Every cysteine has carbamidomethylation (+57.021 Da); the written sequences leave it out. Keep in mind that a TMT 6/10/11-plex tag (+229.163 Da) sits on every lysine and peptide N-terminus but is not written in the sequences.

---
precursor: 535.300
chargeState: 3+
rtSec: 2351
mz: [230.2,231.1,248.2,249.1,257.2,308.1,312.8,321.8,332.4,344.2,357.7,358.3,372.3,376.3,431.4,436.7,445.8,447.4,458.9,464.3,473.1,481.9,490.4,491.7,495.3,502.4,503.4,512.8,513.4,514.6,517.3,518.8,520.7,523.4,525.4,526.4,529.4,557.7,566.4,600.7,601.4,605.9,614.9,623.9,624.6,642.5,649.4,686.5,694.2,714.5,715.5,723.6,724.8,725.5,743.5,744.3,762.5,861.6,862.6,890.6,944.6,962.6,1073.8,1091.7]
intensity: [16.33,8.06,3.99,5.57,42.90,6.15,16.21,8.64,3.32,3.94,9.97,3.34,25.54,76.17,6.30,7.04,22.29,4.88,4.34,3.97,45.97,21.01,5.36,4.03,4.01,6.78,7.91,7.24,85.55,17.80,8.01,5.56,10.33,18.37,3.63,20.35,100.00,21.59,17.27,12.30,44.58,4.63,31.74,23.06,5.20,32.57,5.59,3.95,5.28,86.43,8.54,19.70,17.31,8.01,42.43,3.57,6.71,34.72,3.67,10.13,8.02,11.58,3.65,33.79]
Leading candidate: QDQLFTEHK (confidence 99%)
Matched intensity: 74%
Backbone bonds with an ion: 8 of 8
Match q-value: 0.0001
Protein match: GATOR2 complex protein WDR24 (WDR24, Q96S15)
Stretches of unproven order: none
Fragment annotation:
ion	m/z
y2(2+)	257.2
y3(2+)	321.8
b4(2+)	357.7
y4(2+)	372.3
y1	376.3
b5(2+)	431.4
y5(2+)	445.8
b6-H2O(2+) or b2	473.1
b6(2+)	481.9
y2-H2O	495.3
y6(2+)	502.4
y2	513.4
p-H2O(3+)	529.4
y7(2+)	566.4
b3	601.4
b8-H2O(2+)	605.9
b8(2+)	614.9
y8(2+)	623.9
y3	642.5
b4	714.5
b4 13C	715.5
y4-H2O	725.5
y4	743.5
y4 13C	744.3
b5	861.6
b5 13C	862.6
y5	890.6
b6	962.6
b7	1091.7

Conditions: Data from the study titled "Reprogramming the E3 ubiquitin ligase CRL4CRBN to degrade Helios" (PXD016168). The origin of the sample is Homo sapiens. Conditions of this sample: run type: fraction series; strain: Jurkat; material: cells; health: T-cell acute lymphoblastic leukemia cell line; time: 4 hours; tmt channels: vehicle (DMSO) x3, ALV1 1 µM, ALV2 1 µM; fraction: 11. Digest: trypsin. The mass spectrometer used was Orbitrap Fusion Lumos, with CID as the fragmentation method. Fragments were measured at unit resolution, so match them within 0.5 m/z.